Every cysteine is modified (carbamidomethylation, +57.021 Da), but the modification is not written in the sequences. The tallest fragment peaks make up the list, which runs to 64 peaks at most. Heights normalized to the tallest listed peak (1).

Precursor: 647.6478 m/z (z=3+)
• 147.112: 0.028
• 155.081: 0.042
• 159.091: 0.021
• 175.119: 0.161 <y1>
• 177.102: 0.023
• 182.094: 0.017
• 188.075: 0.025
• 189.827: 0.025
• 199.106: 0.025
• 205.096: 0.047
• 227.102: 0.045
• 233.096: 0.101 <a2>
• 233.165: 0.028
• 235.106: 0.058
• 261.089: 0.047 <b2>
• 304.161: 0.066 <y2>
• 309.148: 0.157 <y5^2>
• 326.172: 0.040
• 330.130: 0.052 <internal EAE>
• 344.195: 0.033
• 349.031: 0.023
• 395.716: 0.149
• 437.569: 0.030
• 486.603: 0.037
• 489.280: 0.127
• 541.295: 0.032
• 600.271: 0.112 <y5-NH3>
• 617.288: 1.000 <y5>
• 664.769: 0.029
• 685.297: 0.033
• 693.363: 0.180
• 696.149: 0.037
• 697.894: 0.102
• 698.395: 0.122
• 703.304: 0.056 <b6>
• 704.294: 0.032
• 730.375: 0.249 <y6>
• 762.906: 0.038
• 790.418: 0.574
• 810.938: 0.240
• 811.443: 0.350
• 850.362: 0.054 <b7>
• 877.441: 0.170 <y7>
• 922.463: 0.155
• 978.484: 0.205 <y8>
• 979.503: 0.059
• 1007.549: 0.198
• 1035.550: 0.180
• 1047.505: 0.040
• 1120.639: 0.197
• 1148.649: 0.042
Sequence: MEAEELFLTFLPSEER
Estimated probability: 0.99
Intensity explained: 41%
Bonds covered: 9 of 15
Species: Bdellovibrio bacteriovorus
Precursor neutral mass: 1939.922 Da
Order not shown by the fragments: M1-E2, A3-L6, P12-E14

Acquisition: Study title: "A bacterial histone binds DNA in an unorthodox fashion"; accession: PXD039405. Conditions of this sample: organism: Bdellovibrio bacteriovorus; material: cells; extract: whole cell extract; method: Q Exactive, HCD, 120 min gradient. Enzyme: trypsin. Tandem mass spectra were obtained by HCD.